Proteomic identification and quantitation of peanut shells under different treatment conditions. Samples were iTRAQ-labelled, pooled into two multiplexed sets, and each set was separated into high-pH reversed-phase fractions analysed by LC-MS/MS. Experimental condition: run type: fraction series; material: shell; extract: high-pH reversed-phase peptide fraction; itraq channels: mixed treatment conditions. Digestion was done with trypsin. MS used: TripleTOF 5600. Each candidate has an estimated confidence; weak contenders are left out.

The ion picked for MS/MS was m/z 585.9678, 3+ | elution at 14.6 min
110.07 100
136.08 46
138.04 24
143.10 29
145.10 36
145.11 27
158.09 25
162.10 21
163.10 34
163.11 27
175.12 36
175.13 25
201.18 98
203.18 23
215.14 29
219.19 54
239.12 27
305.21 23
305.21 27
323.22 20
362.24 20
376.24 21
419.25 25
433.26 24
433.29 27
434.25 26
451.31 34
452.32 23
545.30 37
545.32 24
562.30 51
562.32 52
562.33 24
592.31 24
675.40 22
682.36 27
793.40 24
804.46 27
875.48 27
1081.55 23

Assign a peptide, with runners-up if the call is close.
[iTRAQ8plex]-QELEAAQHELQR
ID confidence: near certain
Not ruled out: none close

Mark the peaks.
110.07 is H immonium; 158.09 is y1-NH3; 175.12 is y1; 305.21 is intact tag; 545.30 is y4; 562.32 is b2; 675.40 is b3; 682.36 is y5; 793.40 is y6-NH3; 875.48 is b5; 1081.55 is y9

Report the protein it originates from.
Protein FLX-like 1 (Ahy_A07g035968, A0A445CET0), residues 106 to 117 (not unique: other genes encoding it, 1).